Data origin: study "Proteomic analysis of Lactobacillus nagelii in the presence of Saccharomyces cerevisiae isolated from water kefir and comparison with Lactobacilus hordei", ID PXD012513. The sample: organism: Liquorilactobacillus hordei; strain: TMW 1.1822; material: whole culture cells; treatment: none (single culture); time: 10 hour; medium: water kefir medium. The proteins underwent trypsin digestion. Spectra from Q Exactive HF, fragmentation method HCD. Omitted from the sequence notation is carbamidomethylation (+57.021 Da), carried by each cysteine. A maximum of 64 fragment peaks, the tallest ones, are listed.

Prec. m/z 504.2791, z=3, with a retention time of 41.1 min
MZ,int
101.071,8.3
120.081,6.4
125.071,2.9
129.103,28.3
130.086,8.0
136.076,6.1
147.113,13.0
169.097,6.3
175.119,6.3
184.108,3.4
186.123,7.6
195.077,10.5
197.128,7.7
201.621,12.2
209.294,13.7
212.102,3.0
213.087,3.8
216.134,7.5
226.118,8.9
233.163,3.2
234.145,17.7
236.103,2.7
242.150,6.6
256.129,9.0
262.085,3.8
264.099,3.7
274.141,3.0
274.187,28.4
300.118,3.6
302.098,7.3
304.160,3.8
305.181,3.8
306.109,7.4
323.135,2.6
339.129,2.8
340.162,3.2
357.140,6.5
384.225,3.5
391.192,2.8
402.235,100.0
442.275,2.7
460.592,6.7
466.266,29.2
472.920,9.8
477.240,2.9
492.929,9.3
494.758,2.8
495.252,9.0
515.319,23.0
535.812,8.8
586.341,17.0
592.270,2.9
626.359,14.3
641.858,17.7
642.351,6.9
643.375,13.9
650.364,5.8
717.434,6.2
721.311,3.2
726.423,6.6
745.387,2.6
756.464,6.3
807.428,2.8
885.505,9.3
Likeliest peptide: NPQTGKEIQIPASK [very high, 99%]
Calculated mass: 1509.8151 Da; Precursor error: +0.2 ppm; Share of listed intensity explained: 67%; Bonds covered: 12 of 13; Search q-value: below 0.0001
Identified fragments:
m/z 147.11: y(1)
m/z 234.15: y(2)
m/z 305.18: y(3)
m/z 402.24: y(4)
m/z 201.62: y(4)++
m/z 515.32: y(5)
m/z 643.38: y(6)
m/z 756.46: y(7)
m/z 885.51: y(8)
m/z 535.81: y(10)++
m/z 586.34: y(11)++
m/z 650.36: y(12)++
m/z 466.27: y(13)+++
m/z 212.10: b(2)
m/z 340.16: b(3)
m/z 129.10: y(1)-H2O
m/z 130.09: y(1)-NH3
m/z 216.13: y(2)-H2O
m/z 384.23: y(4)-H2O
m/z 626.36: y(6)-NH3
m/z 641.86: y(12)-NH3++
m/z 195.08: b(2)-NH3
m/z 323.14: b(3)-NH3
m/z 184.11: a(2)
m/z 169.10: internal PA
m/z 186.12: internal GK
m/z 226.12: internal PQ
m/z 242.15: internal IQ
m/z 256.13: internal PAS
m/z 101.07: Q immonium